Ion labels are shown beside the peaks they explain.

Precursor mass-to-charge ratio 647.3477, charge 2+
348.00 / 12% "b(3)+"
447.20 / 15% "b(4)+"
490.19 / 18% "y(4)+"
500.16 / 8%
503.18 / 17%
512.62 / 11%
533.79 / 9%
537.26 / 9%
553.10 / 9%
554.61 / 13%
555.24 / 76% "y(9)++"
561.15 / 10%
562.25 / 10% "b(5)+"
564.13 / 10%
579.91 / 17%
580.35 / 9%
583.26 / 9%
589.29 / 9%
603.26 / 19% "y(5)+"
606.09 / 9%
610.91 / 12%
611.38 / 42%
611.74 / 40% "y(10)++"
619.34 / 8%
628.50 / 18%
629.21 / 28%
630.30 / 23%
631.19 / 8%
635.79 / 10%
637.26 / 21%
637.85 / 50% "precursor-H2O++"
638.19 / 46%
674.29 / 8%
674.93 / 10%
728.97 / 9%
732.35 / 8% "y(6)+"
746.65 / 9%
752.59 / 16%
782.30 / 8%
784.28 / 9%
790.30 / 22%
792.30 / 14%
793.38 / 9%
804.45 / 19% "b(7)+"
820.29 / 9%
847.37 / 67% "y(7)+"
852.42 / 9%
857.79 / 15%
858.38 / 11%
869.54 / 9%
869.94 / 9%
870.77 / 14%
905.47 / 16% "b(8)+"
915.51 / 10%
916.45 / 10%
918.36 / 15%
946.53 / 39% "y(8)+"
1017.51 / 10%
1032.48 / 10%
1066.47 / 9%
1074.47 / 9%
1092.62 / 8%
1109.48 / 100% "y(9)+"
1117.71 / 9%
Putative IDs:
1) AIYVDELTLEK - 0.99
Mods: none; Theoretical neutral mass: 1292.6864 Da; Matched intensity: 43%; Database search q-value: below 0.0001

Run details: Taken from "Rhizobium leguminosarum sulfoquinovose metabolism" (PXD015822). The sample derives from Rhizobium cf. leguminosarum. The study examines how Rhizobium leguminosarum metabolises sulfoquinovose by comparing whole-cell proteomes of cultures grown with and without sulfoquinovose. Five biological replicates per growth condition were analysed by label-free quantification. Recorded for this sample: material: whole cell lysate; treatment: sulfoquinovose. Protein digestion was performed with trypsin. Instrument = LTQ Orbitrap Elite; fragmentation = CID. Expect fragment mass errors of up to 0.5 m/z.